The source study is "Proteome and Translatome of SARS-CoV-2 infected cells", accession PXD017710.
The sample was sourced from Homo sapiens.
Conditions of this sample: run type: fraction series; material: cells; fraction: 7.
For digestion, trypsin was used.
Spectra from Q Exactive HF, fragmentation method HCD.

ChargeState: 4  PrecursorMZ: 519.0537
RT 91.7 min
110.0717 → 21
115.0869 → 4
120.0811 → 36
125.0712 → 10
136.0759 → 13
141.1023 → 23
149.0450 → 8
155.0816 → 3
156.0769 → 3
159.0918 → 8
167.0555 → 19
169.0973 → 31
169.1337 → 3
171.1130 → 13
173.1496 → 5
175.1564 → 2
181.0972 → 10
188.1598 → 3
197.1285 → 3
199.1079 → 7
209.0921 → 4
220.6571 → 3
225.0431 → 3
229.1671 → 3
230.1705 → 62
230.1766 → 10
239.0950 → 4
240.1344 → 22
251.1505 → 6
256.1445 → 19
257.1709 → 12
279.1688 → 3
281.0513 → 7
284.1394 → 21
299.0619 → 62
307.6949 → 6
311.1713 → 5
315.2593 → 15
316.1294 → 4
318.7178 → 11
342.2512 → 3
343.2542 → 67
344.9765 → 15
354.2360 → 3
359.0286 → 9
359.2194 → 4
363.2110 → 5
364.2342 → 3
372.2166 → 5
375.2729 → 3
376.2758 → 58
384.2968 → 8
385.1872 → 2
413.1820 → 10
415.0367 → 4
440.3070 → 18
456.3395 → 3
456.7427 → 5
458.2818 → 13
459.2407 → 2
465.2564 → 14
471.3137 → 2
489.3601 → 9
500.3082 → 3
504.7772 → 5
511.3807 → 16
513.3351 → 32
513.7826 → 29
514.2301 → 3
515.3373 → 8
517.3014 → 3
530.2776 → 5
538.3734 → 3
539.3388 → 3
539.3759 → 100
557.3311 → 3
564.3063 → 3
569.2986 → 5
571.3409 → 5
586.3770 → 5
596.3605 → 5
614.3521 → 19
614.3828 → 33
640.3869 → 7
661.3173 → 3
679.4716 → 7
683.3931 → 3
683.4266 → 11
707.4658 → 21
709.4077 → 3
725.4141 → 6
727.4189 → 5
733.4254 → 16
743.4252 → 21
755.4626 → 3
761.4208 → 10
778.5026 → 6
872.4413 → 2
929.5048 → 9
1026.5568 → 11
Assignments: imm(H) 110.07; PA-28 internal 141.10; imm(W) 159.09; PA internal 169.10; PV-28 internal 169.13; PT-28 internal 171.11; PT-18 internal 181.10; PV internal 197.13; PT internal 199.11; intact tag 230.17; PAA internal 240.13; PW-28 internal 256.14; y2^2 257.17; PW internal 284.14; y3^2 307.69; PAAA internal 311.17; a1 315.26; WE internal 316.13; b1 343.25; y4-18^2 363.21; y4^2 372.22; y1 376.28; TPW internal 385.19; PWE internal 413.18; b2 440.31; y5-17^2 456.74; y5^2 465.26; y6-18^2 504.78; a3 511.38; y2 513.34; y6^2 513.78; TPWE internal 514.23; b3 539.38; y7^2 564.31; y3 614.38; a5 679.47; b5 707.47; y4-18 725.41; y4 743.43; b6 778.50; y5 929.50; y6 1026.56
Possible identities:
* [TMT6plex]-LPVPAAAPTPWETHK[TMT6plex] (0.99)
Calculated monoisotopic mass: 2072.1824 Da; Precursor error: +1.6 ppm; Intensity explained: 64%; Protein: Transducin beta-like protein 3 (TBL3, Q12788); Species: Homo sapiens; Observed mass: 2072.186 Da; Residues the ladder does not order: P4-A5, A7-P8